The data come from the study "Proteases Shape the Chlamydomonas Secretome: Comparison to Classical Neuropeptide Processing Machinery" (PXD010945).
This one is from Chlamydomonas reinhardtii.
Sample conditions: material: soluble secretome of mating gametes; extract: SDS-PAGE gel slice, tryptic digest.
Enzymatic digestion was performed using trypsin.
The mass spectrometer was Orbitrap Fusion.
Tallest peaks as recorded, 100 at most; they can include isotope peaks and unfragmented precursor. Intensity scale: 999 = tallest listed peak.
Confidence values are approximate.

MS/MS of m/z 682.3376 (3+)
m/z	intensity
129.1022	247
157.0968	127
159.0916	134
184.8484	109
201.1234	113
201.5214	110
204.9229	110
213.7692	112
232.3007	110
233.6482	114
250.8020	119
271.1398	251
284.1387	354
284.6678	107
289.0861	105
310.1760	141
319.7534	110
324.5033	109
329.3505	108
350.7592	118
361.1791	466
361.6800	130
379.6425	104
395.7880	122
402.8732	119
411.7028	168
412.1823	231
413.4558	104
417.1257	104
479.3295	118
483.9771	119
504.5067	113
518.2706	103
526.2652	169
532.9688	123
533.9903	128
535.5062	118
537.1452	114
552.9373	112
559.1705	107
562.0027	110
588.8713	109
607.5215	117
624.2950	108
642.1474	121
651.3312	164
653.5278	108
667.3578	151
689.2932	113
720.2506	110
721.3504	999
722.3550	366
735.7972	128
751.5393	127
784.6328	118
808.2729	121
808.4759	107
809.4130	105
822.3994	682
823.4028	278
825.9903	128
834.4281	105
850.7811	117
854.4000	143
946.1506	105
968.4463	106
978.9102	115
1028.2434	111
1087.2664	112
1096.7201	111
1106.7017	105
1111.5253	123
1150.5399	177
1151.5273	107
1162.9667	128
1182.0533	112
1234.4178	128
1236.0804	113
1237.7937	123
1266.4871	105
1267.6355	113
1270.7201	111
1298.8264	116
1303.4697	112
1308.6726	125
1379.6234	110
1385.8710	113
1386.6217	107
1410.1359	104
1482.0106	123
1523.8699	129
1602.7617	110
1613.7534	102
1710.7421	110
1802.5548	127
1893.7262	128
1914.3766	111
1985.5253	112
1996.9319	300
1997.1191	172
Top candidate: GVNPWIEVDGGVTPENAYK
Est. probability: 90%
Calculated mass: 2043.9902 Da
Mass error: +0.4 ppm
Matched intensity: 33%
Stretches of unproven order: G1-V2, P4-I6, E7-V8, D9-V12, E15-A17, Y18-K19
Labelled peaks:
- 129.1022: a2
- 157.0968: b2
- 159.0916: immonium W
- 271.1398: b3
- 310.1760: y2
- 361.1791: y6++
- 361.6800: y6++ 13C
- 411.7028: y7++
- 412.1823: PENA internal
- 526.2652: PWIE internal
- 624.2950: y5
- 667.3578: b6
- 721.3504: y6
- 722.3550: y6 13C
- 822.3994: y7
- 823.4028: y7 13C
- 1150.5399: y11